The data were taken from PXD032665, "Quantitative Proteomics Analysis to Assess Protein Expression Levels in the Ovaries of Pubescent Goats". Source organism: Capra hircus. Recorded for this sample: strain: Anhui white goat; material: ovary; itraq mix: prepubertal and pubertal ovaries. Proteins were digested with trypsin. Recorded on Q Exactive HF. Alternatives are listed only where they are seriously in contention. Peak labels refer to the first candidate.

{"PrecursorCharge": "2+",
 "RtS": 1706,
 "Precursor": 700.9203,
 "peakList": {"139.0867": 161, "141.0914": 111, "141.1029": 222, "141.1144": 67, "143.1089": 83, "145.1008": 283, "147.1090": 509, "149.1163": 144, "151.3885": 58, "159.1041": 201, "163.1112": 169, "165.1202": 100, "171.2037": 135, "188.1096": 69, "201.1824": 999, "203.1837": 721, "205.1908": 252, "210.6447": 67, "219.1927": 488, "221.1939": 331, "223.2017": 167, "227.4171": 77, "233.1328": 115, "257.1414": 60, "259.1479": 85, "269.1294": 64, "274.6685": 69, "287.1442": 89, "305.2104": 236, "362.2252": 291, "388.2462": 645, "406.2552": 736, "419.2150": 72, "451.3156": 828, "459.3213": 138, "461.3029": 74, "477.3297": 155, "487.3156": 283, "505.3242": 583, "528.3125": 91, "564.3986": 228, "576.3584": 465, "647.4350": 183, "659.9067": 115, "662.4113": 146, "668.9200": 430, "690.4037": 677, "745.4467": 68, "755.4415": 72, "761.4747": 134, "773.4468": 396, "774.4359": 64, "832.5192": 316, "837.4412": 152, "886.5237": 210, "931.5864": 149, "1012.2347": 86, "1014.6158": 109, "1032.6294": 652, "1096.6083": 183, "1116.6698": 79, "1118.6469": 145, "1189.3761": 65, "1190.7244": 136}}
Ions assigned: 451.32 [y1 +K[iTRAQ8plex]]; 564.40 [y2 +I]; 406.26 [b1 +[iTRAQ8plex]-T]; 505.32 [b2 +V]; 576.36 [b3 +A]; 690.40 [b4 +N]; 837.44 [b5 +M[Oxidation]]; 647.44 [y3-CH4SO]; 761.47 [y4-CH4SO]; 832.52 [y5-CH4SO]; 931.59 [y6-CH4SO]; 487.32 [b2-H2O]; 886.52 [b6-CH4SO]; 477.33 [a2]; 662.41 [a4]; 668.92 [prec-CH4SO^2]; 305.21 [intact tag]
Plausible peptides:
1. [iTRAQ8plex]-TVANM[Oxidation]IK[iTRAQ8plex] 99%
Molecular formula: C47[13C]14H109N15[15N]2O17S; Mass error: -4.1 ppm; Explained intensity: 39%; Bonds covered: 6 of 6; Observed mass: 1399.826 Da; Residues the ladder does not order: none